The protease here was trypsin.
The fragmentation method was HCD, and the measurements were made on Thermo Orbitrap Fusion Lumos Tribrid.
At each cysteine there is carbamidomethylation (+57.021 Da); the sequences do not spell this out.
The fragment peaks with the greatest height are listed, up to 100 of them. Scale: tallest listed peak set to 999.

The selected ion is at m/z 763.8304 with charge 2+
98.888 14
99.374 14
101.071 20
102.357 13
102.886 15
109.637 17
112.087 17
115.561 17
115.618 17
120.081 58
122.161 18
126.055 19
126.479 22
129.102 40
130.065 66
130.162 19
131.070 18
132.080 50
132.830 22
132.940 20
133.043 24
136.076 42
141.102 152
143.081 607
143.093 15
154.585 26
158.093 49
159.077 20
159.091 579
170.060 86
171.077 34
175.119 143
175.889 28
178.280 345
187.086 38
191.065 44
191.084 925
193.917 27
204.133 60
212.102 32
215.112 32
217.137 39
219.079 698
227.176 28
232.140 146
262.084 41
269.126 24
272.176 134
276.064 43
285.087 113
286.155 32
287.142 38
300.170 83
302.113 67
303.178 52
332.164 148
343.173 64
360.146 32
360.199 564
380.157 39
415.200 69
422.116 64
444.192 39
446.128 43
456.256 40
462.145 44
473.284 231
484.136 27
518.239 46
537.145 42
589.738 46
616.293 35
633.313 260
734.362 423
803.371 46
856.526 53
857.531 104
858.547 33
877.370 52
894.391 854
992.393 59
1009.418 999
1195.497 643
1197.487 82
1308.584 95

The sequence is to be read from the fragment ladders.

Precursor record: m/z 763.8304 | charge 2+ | neutral mass 1525.646 Da.

y series, C-terminal end first, starting from the mass of water plus a proton (19.018):
y1 175.119: +156.101 = R
y2 232.140: +57.021 = G
y3 303.178: +71.038 = A
y4 360.199: +57.021 = G
y5 473.284: +113.085 = L/I
y6 633.313: +160.029 = C(+57.02)
y7 734.362: +101.049 = T
y8 894.391: +160.029 = C(+57.02)
y9 1009.418: +115.027 = D
y10 1195.497: +186.079 = W
y11 1308.584: +113.087 = L/I
Final y -> MH+: 218.07 = a mass that would fit A + M(+15.99), or M + S

The b ions, taken from the N-terminus, build up from a proton (1.007):
b2 219.079: +218.072 = a mass that would fit A + M(+15.99), or M + S
b3 332.164: +113.085 = L/I
b4 518.239: +186.075 = W

What the steps support is {218.072}LWDCTCLGAGR; they leave the rest open. Each L may be isoleucine.

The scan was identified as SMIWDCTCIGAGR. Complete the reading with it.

218.072 Da is SM, whose residues add up to 218.073.
Peptide mass: 1525.648 Da (calculated).

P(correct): 99%
Assignments:
175.12,y1
232.14,y2
303.18,y3
360.20,y4
473.28,y5
633.31,y6
734.36,y7
894.39,y8
1009.42,y9
1195.50,y10
1308.58,y11
219.08,b2
332.16,b3
518.24,b4
158.09,y1-NH3
215.11,y2-NH3
343.17,y4-NH3
456.26,y5-NH3
616.29,y6-NH3
877.37,y8-NH3
992.39,y9-NH3
589.74,y10-NH3 2+
191.08,a2
262.08,internal-CT
272.18,internal-IW-CO
276.06,internal-DC
300.17,internal-IW
302.11,internal-WD
415.20,internal-IWD
422.12,internal-CTC
462.15,internal-WDC
537.15,internal-DCTC
112.09,imm R-NH3
133.04,imm C(cam)
159.09,imm W